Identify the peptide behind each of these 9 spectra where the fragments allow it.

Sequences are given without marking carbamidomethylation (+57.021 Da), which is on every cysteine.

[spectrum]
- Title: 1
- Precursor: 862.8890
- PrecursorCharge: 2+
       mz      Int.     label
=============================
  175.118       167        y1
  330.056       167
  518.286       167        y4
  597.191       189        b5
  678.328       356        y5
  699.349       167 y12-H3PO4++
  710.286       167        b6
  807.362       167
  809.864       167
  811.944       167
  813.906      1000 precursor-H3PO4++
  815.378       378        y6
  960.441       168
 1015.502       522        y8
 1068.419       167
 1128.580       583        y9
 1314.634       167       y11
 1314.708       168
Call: TQT(+79.97)GELSIHCTELR
Confidence: uncertain
Lower-ranked matches: T(+79.97)QTGELSIHCTELR [outside chance]
These differ only in where the modification sits.

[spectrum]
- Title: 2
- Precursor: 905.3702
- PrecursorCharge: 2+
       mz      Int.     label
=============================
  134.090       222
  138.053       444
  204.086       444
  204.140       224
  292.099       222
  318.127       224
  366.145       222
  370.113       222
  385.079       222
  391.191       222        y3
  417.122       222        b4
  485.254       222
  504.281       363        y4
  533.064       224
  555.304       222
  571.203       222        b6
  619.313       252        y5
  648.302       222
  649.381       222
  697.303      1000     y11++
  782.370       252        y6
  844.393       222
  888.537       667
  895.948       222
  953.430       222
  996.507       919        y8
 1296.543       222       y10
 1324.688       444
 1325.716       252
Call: DGEDPGY(+79.97)TLYDLSER
Confidence: secure
Lower-ranked matches: none
PTMs: phosphorylation on Y7; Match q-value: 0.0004

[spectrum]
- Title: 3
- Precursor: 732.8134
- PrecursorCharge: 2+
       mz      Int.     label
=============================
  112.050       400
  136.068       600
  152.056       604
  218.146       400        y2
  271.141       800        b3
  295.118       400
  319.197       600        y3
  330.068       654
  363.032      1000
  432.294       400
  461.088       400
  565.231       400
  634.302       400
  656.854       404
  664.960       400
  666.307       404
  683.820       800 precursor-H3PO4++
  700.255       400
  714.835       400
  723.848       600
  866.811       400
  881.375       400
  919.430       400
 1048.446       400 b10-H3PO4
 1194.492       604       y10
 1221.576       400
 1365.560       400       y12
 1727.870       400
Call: VGNFM(+15.99)DDS(+79.97)AITAK
Confidence: probable
Lower-ranked matches: none
PTMs: oxidation on M5 and phosphorylation on S8; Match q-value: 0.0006

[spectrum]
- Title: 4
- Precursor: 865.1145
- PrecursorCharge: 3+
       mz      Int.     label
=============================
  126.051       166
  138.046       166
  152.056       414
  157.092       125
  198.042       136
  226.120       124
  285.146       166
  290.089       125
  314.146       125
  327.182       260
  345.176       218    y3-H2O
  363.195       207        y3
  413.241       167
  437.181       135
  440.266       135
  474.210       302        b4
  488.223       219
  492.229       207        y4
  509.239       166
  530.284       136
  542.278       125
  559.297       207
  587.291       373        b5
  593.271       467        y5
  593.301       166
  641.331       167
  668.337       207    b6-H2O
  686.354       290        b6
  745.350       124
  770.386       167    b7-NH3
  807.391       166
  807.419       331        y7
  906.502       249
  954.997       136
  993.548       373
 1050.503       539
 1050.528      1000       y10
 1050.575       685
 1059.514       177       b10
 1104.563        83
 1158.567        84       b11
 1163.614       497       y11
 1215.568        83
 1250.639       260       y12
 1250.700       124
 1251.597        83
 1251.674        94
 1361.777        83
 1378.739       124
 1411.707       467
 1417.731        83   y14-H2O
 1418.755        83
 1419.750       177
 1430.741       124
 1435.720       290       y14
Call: VEMNLVTSQGVGQSIGSVTITETDK
Confidence: secure
Lower-ranked matches: none
PTMs: none; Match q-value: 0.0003

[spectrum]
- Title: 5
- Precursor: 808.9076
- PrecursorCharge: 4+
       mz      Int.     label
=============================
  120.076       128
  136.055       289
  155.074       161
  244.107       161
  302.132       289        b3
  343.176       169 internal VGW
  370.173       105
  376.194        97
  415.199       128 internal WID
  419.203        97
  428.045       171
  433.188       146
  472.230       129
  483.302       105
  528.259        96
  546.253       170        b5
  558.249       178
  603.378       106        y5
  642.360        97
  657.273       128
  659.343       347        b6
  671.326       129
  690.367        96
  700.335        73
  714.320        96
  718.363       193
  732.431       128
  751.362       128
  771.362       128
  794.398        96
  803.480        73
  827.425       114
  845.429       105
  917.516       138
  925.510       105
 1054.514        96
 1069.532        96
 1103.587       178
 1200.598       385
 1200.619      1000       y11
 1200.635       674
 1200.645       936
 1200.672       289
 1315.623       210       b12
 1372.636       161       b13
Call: TAEMLLGEQENVGWIDFVPGENAETLIEK
Confidence: probable
Lower-ranked matches: none
PTMs: none; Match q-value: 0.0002

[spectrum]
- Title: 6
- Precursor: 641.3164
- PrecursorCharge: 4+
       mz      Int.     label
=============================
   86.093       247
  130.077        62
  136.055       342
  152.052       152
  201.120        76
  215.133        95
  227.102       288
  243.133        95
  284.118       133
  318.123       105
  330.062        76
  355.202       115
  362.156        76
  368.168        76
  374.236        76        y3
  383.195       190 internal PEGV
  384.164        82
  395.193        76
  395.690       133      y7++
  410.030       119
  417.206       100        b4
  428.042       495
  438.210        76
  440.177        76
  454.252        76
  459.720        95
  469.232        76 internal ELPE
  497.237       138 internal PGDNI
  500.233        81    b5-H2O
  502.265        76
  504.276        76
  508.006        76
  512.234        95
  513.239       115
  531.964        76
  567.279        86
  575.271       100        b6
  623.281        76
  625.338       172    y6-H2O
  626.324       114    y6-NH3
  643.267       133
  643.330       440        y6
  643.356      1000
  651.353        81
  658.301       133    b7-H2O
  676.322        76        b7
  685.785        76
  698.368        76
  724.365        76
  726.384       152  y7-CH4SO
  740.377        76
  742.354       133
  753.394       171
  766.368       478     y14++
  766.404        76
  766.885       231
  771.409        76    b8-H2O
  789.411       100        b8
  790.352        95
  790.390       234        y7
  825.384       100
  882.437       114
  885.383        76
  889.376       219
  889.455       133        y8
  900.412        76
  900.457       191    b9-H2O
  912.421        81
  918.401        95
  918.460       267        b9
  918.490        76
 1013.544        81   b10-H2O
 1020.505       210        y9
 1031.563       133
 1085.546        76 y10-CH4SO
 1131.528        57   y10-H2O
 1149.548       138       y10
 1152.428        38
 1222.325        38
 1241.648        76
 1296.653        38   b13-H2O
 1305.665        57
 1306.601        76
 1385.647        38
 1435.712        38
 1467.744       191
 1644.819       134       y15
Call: TTDVTGTIELPEGVEMVM(+15.99)PGDNIK
Confidence: probable
Lower-ranked matches: none
PTMs: oxidation on M18; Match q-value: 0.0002

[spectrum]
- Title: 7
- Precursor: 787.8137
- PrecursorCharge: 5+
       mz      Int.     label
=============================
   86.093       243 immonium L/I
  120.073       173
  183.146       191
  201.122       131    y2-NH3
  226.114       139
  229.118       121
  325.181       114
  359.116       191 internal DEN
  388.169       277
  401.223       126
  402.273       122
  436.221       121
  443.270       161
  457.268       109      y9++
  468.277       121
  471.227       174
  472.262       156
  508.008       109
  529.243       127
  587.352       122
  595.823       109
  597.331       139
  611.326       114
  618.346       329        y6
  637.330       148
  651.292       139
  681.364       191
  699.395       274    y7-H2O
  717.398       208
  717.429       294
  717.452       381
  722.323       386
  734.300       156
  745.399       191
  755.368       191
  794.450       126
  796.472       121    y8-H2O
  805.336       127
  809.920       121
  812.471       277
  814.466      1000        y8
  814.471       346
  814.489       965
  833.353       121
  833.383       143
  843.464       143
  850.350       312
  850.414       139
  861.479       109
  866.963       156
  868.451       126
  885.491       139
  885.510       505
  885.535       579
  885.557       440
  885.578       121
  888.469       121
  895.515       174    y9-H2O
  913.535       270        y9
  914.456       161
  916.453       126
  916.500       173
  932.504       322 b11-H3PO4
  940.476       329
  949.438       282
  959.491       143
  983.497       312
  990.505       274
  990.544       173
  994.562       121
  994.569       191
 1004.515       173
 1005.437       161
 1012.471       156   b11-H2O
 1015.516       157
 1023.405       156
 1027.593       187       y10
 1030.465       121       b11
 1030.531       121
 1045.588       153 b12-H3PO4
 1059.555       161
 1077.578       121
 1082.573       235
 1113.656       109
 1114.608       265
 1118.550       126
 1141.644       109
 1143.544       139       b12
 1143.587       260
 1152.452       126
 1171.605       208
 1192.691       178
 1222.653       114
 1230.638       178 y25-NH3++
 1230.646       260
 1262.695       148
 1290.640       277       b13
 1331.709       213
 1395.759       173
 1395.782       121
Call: AIAHLGGS(+79.97)ATAIFPAGGATGEHLVSLLADENVPVATVEAK
Confidence: uncertain
Lower-ranked matches: AIAHLGGSAT(+79.97)AIFPAGGATGEHLVSLLADENVPVATVEAK [outside chance]
These differ only in where the modification sits.

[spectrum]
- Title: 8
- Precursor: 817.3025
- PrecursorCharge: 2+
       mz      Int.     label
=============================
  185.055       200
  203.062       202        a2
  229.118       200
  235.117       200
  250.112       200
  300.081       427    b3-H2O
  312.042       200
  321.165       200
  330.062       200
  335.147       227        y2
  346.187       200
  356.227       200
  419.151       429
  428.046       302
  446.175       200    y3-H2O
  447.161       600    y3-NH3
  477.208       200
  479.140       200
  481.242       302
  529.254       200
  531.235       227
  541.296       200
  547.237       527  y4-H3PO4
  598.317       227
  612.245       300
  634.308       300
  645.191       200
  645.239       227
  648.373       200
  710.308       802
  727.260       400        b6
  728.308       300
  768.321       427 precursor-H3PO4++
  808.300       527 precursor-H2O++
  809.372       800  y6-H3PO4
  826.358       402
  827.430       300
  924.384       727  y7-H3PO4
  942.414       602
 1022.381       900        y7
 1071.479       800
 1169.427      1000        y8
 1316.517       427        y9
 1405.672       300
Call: DDSFFDVYT(+79.97)ECR
Confidence: secure
Lower-ranked matches: none
PTMs: phosphorylation on T9

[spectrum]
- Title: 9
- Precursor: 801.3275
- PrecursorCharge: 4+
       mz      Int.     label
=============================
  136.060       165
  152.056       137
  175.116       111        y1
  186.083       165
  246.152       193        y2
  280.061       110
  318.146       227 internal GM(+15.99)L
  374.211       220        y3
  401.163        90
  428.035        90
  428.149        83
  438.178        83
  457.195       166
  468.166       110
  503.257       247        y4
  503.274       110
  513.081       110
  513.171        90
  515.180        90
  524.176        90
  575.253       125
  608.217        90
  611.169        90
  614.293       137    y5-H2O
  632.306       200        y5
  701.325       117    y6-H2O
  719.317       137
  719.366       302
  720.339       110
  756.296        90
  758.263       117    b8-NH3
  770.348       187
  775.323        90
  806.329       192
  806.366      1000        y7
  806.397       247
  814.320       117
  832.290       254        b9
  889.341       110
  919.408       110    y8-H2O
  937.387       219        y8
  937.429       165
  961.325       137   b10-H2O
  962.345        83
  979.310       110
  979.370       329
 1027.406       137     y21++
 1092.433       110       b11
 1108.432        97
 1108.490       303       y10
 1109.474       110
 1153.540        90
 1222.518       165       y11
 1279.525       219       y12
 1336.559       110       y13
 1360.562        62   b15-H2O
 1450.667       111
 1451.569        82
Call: NASNDGSEGM(+15.99)LGAGTGMDANGGNGNMSSEEQAR
Confidence: favoured
Lower-ranked matches: NASNDGSEGMLGAGTGM(+15.99)DANGGNGNMSSEEQAR [outside chance]
These differ only in where the modification sits.

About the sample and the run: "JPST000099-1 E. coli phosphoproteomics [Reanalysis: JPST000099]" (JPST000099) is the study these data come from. organism=Escherichia coli. Digestion enzyme: trypsin. What were the spectra measured on? TripleTOF 5600.